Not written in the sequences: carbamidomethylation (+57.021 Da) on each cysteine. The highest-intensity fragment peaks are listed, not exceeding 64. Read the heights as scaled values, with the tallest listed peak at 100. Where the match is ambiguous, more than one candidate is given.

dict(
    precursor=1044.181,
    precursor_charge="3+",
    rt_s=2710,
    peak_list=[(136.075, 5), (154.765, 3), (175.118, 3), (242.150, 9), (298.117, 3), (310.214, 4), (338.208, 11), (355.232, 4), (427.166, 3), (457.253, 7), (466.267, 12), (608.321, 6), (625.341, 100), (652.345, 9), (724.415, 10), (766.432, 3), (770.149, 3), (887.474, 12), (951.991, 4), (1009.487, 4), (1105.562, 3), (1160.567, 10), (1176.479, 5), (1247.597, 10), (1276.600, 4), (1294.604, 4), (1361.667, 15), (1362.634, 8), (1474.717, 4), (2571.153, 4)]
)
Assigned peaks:
175.118	y1 +R
457.253	y4 +GPQ
625.341	y6 +PA
724.415	y7 +V
887.474	y8 +Y
1160.567	y11 +GSE
1247.597	y12 +S
1474.717	y14 +LN
338.208	b3 +[-17.0265]-QLI
466.267	b4 +Q
652.345	b5 +W
1009.487	b8 +ENN
608.321	y6-NH3
1276.600	b11-NH3
310.214	a3
242.150	internal IQ
355.232	internal LIQ
136.075	immonium Y
Top candidate: [-17.0265]-QLIQWENNGQVYSLLNSGSEYVPAGPQR
ID confidence: 90%
Modified residues: cyclisation to pyroglutamate on the N-terminus
Matched intensity: 80%
Cleavages seen: 12 of 27
Protein: Lysyl oxidase homolog 1 (LOXL1, Q08397)
Observed mass: 3129.521 Da

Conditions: Enzymatic digestion was performed using trypsin. Acquisition: HCD on Q Exactive HF.